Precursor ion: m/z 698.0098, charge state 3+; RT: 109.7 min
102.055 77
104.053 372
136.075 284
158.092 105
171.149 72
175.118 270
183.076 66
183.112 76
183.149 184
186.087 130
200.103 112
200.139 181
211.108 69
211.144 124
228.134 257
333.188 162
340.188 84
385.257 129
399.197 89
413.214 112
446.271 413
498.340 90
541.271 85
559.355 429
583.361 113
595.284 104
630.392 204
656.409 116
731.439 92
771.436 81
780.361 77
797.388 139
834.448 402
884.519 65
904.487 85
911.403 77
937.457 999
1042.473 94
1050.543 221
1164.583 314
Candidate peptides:
* INNAGAANAMNLCCTALLASR, probability 0.99
PTMs: none | Molecular formula: C84H146N28O28S3 | Calculated monoisotopic mass: 2091.0023 Da | Mass error: +2.5 ppm | Share of listed intensity explained: 76% | Protein: Glycerol-3-phosphate acyltransferase (plsB, P58130) | Residues: 516-536 | Residues the ladder does not order: I1-N2, N3-A4, G5-A6, A7-A9, A19-S20
Matched peaks:
- Imm-M, 104.05
- y1-NH3, 158.09
- y1, 175.12
- int NA, 186.09
- int AGA, 200.10
- a2, 200.14
- b2-NH3, 211.11
- b2, 228.13
- y3, 333.19
- b4, 413.21
- y4, 446.27
- b6, 541.27
- y5, 559.36
- b7-NH3, 595.28
- y6, 630.39
- y7, 731.44
- b9-NH3, 780.36
- b9, 797.39
- y8, 834.45
- b10-NH3, 911.40
- y9, 937.46
- b11, 1042.47
- y10, 1050.54
- y11, 1164.58

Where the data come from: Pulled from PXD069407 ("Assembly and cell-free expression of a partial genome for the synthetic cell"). Conditions of this sample: material: cell-free expression reaction (PURE system); time: 16 h at 37 °C; extract: tryptic digest. Protease for the digest: trypsin. Instrument: Q Exactive.